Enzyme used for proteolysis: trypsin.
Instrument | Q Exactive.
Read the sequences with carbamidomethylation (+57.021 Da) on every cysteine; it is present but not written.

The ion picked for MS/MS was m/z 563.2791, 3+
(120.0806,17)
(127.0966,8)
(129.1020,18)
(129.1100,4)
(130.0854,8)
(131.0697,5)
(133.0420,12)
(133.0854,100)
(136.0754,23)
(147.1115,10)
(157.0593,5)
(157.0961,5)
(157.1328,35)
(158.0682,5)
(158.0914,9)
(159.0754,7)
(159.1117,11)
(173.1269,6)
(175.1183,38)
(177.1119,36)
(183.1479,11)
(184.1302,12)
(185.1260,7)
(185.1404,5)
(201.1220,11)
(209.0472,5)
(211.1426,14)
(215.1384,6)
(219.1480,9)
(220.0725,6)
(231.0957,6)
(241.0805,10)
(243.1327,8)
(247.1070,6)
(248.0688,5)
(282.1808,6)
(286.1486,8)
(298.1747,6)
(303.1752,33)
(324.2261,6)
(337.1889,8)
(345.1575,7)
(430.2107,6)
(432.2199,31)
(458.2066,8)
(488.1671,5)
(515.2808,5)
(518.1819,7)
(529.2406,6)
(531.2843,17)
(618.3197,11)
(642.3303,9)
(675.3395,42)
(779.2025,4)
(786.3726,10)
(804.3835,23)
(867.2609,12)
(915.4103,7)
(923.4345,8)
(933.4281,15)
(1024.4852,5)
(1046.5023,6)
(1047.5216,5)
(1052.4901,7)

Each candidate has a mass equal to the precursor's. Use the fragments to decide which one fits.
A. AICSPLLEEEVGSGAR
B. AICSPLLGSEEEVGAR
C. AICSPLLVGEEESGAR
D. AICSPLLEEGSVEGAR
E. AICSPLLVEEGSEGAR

Answer: D
Series b and y, matched ions: 10 for A, 9 for B, 8 for C, 13 for D and 9 for E.

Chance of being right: 99%
Peak assignments: Imm-C(cam) = 133.0420 | a2 = 157.1328 | y1-NH3 = 158.0914 | y1 = 175.1183 | int(PL-CO) = 183.1479 | b2 = 185.1260 | int(PL) = 211.1426 | int(LE-CO) = 215.1384 | int(CS-CO) = 220.0725 | int(LE) = 243.1327 | int(CS) = 248.0688 | y3-NH3 = 286.1486 | int(SPL) = 298.1747 | y3 = 303.1752 | int(PLL) = 324.2261 | b3 = 345.1575 | y4 = 432.2199 | y9-H2O++ = 458.2066 | b5 = 529.2406 | y5 = 531.2843 | y6 = 618.3197 | b6 = 642.3303 | y7 = 675.3395 | y8-H2O = 786.3726 | y8 = 804.3835 | y9-H2O = 915.4103 | y9 = 933.4281 | y10 = 1046.5023 | b10-H2O = 1052.4901